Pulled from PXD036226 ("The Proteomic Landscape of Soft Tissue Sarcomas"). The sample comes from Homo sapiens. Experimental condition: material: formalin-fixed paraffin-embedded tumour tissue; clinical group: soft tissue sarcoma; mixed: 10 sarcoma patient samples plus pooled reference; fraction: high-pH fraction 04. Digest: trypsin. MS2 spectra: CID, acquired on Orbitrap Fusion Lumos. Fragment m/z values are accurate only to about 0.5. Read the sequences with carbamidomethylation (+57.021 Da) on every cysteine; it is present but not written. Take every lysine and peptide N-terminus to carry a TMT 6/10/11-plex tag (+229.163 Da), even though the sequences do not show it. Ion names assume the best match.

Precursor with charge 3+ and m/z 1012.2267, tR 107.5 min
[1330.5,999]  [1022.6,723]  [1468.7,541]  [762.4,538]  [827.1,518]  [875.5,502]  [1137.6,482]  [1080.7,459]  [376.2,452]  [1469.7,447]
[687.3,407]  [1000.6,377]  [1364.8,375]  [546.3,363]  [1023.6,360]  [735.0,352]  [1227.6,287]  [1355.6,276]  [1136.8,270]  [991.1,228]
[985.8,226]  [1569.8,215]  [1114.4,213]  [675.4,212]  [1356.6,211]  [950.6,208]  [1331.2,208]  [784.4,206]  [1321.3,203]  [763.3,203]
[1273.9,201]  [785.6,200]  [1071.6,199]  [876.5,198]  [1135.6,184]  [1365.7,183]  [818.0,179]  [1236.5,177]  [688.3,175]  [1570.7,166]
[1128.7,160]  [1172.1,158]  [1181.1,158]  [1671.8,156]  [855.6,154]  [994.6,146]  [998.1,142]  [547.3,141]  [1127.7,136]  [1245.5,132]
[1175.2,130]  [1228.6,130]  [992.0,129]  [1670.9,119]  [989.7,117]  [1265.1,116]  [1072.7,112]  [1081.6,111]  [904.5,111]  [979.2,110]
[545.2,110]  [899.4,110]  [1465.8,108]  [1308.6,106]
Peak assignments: 376.2 -> y1, 546.3 -> y3, 547.3 -> y3 iso1, 675.4 -> y4, 687.3 -> b4, 688.3 -> b4 iso1, 735.0 -> b11^2+, 762.4 -> y5, 763.3 -> y5 iso1, 784.4 -> b5, 827.1 -> b13-H2O^2+, 855.6 -> b14-H2O^2+, 875.5 -> y6, 876.5 -> y6 iso1, 899.4 -> b6, 904.5 -> y15^2+, 950.6 -> b16^2+, 998.1 -> b17-H2O^2+, 1022.6 -> y7, 1023.6 -> y7 iso1, 1071.6 -> b18-H2O^2+, 1080.7 -> b18^2+, 1114.4 -> b8, 1135.6 -> y8, 1181.1 -> b20^2+, 1227.6 -> b9, 1228.6 -> b9 iso1, 1245.5 -> b21^2+, 1273.9 -> b22^2+, 1321.3 -> b23-H2O^2+, 1330.5 -> b23^2+, 1355.6 -> b10, 1356.6 -> b10 iso1, 1364.8 -> y11, 1365.7 -> y11 iso1, 1465.8 -> y12, 1468.7 -> b11, 1469.7 -> b11 iso1, 1569.8 -> b12, 1570.7 -> b12 iso1, 1670.9 -> b13
Top hit: TLN(+0.98)QPDSQLQLTTGN(+0.98)GLFLSEGLK, 65%; alternatively TLNQ(+0.98)PDSQLQLTTGN(+0.98)GLFLSEGLK, 30%
The peaks do not settle the modification site.
Protein match: Alpha-1-antitrypsin (SERPINA1, P01009) | Organism: Homo sapiens | Precursor neutral mass: 3033.658 Da